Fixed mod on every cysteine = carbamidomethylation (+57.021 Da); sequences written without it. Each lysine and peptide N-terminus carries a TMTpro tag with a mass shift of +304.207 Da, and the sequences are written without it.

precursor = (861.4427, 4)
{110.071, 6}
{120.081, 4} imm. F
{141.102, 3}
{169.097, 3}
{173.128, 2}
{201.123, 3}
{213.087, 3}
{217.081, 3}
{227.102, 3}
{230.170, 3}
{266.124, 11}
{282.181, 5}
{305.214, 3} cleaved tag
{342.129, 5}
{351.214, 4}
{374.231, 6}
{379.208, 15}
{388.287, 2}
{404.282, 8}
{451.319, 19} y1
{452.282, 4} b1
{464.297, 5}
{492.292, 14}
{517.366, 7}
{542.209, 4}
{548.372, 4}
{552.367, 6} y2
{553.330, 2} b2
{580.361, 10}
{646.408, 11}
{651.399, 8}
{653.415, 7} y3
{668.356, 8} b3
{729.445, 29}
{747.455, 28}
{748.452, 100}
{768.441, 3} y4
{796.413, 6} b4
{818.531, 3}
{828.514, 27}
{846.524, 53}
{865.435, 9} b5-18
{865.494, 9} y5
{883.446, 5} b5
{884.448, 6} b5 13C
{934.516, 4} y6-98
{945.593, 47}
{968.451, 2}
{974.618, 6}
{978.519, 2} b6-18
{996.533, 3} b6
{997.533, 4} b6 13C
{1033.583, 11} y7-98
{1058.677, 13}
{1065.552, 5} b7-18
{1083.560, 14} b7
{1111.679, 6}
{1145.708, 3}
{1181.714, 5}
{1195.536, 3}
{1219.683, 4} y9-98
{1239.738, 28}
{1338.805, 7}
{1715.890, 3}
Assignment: FTDQSLSPEDAESLSVLSVVS(ph)PDTTK picked at isotope +2 (probable, 95%)
Elemental formula: C134[13C]14H241N30[15N]4O56P
Monoisotopic mass: 3439.7144 Da
Matched intensity: 21%
Bonds covered: 12 of 25
Measured neutral mass: 3441.742 Da (M+2 peak)
Order taken from the database: P8-S21

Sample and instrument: Species sampled: Rattus norvegicus. Sample details: material: hippocampus; time: aged (70 weeks old at start); extract: phosphopeptide enrichment; tmt mix: ethanol gavage and water gavage rats; fraction: 11. Protease for the digest: trypsin. Measurements were performed with Q Exactive HF as the instrument.